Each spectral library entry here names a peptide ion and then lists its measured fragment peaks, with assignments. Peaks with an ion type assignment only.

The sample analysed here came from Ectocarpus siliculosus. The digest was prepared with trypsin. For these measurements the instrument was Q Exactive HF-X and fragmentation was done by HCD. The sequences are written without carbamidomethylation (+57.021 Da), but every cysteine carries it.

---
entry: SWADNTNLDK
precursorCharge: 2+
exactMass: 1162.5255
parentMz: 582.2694
msms:
  84.081: 70  # K-NH3 immonium
  86.097: 185  # L/I immonium
  87.056: 25  # N immonium
  129.103: 178  # y1-H2O
  130.087: 55  # y1-NH3
  147.113: 120  # y1
  159.077: 21  # internal AD-CO
  159.091: 99  # W immonium
  187.072: 21  # internal AD
  216.098: 35  # internal NT
  246.124: 999  # a2
  256.109: 21  # b2-H2O
  262.140: 92  # y2
  274.119: 563  # b2
  345.156: 29  # b3
  375.224: 65  # y3
  402.160: 19  # internal ADNT
  489.268: 62  # y4
  530.243: 38  # y9-NH3²⁺
  573.292: 22  # y5-NH3
  590.315: 47  # y5
  704.358: 99  # y6
  819.384: 157  # y7
  872.412: 28  # y8-H2O
  873.399: 49  # y8-NH3
  890.421: 570  # y8
Probability: 99%